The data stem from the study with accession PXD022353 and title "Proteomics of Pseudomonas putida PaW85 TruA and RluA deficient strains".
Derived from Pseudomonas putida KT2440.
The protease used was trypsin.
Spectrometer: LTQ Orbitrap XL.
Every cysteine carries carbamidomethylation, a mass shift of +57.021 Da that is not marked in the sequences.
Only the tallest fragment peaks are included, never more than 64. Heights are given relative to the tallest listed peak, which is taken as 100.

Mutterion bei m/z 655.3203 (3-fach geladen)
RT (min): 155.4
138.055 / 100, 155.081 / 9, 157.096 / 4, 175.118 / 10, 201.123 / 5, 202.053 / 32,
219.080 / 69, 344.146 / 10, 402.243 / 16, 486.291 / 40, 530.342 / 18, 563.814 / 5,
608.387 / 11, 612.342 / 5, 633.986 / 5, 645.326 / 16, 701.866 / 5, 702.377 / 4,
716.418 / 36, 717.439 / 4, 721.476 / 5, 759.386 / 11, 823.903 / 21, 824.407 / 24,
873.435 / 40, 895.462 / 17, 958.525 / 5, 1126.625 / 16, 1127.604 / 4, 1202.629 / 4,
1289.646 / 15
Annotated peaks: b2-64 155.081 | y1 175.118 | int. LS 201.123 | b2 219.080 | int. VED 344.146 | y3 402.243 | y4 530.342 | precursor-64^3 633.986 | y10^2 645.326 | y11^2 701.866 | y5 716.418 | y12^2 759.386 | y13^2 823.903 | y13^2 M+1 824.407 | y14^2 873.435 | y9 1202.629 | y10 1289.646
Proposed peptide: AM(+15.99)VEDLSDEEIWKLNR
Estimated probability: 0.99
Mods: oxidation on M2 | Formula: C84H134N22O30S | Calculated monoisotopic mass: 1962.9357 Da | Share of listed intensity explained: 56% | Backbone bonds with an ion: 10 of 15 | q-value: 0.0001 | Species: Pseudomonas putida | Observed mass: 1962.939 Da | Residues whose order the peaks leave open: A1-M2, D8-I11, L14-N15